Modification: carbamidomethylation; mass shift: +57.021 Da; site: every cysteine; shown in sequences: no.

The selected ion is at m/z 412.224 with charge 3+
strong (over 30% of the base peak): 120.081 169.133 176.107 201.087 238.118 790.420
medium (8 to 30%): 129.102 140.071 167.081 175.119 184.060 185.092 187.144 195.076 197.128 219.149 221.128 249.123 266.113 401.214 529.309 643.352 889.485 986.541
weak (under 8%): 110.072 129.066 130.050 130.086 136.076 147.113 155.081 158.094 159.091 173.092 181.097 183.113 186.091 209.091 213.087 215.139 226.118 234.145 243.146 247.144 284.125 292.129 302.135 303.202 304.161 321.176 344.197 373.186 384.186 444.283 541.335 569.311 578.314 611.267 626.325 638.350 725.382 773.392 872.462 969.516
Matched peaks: y1 +R = 175.119 | y2 +E = 304.161 | y3 +P = 401.214 | y4 +K = 529.309 | y5 +N = 643.352 | y6 +F = 790.420 | y7 +V = 889.485 | y8 +P = 986.541 | b2 +FT = 249.123 | y1-17 = 158.094 | y3-17 = 384.186 | y5-17 = 626.325 | y6-17 = 773.392 | y7-17 = 872.462 | y8-17 = 969.516 | a2 = 221.128 | int(PVF) = 344.197 | imm F = 120.081
Proposed peptides: {"FTPVFNKPER": "almost certain"}
Modifications: none
Elemental formula: C58H87N15O15
Calculated mass: 1233.6506 Da
Measured neutral mass: 1233.650 Da
Order not fixed by the main ion series: F1-T2

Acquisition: The study covers Spodoptera frugiperda and Trichoplusia ni. The proteins had been digested by trypsin. Note that fragments of known charge are reported as if singly charged.